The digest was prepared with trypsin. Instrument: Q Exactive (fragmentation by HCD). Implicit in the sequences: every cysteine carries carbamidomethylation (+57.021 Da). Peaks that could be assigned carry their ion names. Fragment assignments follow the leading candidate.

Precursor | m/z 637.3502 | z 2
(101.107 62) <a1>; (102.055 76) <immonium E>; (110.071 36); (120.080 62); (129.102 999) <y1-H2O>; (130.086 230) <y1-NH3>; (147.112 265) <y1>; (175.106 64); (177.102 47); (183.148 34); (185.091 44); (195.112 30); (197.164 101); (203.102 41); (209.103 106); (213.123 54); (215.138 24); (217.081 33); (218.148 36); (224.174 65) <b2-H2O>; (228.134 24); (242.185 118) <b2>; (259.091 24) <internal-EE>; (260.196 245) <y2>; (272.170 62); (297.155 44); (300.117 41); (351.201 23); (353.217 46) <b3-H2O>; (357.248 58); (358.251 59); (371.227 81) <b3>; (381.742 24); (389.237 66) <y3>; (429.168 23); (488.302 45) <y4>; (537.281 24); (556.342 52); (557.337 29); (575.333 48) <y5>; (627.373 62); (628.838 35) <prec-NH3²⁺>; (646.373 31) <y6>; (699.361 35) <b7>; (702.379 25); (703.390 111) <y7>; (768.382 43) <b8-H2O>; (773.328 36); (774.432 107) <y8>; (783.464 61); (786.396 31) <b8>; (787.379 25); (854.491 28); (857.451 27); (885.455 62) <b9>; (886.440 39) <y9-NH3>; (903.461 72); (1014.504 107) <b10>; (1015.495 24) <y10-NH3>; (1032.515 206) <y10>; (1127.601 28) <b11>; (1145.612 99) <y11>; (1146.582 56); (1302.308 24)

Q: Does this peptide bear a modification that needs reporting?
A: Negative.

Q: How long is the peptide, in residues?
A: A total of 12 residues.

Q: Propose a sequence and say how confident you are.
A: {"KLEEAGASVELK": "very strong"}

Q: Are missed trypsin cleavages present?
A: 1 missed: after K1.

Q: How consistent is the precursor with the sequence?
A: The theoretical m/z is 637.3535, which gives an error of -5.2 ppm.

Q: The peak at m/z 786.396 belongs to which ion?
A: At m/z 786.396: b8, corresponding to the first 8 residues (KLEEAGAS), charge 1+.

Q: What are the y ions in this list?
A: y1, y2, y3, y4, y5, y6, y7, y8, y10 and y11.